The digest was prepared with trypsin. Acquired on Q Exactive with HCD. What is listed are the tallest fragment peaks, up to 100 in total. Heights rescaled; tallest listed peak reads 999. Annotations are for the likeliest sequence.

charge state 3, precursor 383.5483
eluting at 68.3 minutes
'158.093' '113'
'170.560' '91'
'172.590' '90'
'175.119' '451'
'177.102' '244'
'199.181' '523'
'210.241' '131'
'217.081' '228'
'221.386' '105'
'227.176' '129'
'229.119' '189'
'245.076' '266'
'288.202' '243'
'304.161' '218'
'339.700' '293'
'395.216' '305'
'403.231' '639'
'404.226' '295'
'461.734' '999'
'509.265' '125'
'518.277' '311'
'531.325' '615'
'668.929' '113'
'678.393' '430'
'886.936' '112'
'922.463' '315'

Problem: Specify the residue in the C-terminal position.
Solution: Residue: arginine (R).

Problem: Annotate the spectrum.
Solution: y1+ (175.119); y2+ (304.161); y3+ (403.231); y4+ (531.325); y5+ (678.393); y5++ (339.700); y6++ (404.226); y7+ (922.463); y7++ (461.734); y8++ (518.277); b2+ (227.176); y1-NH3+ (158.093); y6-H2O++ (395.216); a2+ (199.181); internal-DE-CO (217.081); internal-ID (229.119); internal-DE (245.076)

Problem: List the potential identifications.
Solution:
1) LIDEFKVER: firm

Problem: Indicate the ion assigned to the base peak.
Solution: m/z 461.734 represents y7++, namely the last 7 residues (DEFKVER), charge 2+.

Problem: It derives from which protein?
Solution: Exopolyphosphatase (ppx, O67040), residues 73 to 81.

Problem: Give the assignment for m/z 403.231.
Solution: The peak at m/z 403.231 belongs to y3+, i.e. the last 3 residues (VER), charge 1+.